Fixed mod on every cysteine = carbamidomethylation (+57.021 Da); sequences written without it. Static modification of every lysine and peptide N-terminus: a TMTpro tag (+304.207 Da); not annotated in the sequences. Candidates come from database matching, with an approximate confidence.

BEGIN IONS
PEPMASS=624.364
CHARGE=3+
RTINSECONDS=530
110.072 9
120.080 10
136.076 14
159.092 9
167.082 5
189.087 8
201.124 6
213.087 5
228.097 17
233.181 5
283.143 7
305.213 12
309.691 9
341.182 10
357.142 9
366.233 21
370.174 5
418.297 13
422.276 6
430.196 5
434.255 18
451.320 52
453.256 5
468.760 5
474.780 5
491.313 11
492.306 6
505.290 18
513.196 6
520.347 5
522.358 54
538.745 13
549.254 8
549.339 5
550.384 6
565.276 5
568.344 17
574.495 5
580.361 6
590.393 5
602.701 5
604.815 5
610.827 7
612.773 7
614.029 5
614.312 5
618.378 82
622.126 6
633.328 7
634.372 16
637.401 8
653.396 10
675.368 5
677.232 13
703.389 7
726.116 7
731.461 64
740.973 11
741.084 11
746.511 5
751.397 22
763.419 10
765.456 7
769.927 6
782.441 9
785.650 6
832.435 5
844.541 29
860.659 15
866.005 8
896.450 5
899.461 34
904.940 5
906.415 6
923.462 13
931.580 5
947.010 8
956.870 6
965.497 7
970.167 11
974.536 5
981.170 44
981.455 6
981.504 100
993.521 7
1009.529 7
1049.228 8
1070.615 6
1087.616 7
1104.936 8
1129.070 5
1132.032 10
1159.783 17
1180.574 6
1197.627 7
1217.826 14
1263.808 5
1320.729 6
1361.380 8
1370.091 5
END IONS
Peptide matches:
#1 EAIIISGTEMAK (secure)
Chemical formula: C70[13C]14H145N15[15N]4O25S; Share of listed intensity explained: 30%; Bond coverage: 10 of 11; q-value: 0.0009; From protein: Bifunctional methylenetetrahydrofolate dehydrogenase/cyclohydrolase 2, mitochondrial (MTHFD2L, Q9H903); Residues: 50-61; Neutral mass: 1870.070 Da; Order taken from the database: G7-T8
Peaks accounted for:
305.213 intact tag
434.255 b1
451.320 y1
505.290 b2
522.358 y2
590.393 a3
618.378 b3
653.396 y3
731.461 b4
782.441 y4
844.541 b5
931.580 b6
1009.529 y7-H2O

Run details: The sample was sourced from Homo sapiens. Sample conditions: run type: fraction series; material: spinal cord tissue; extract: high-pH reversed-phase peptide fraction; fraction: 86. The proteins were cleaved with trypsin. Fragmentation was carried out by HCD, with Orbitrap Astral as the instrument.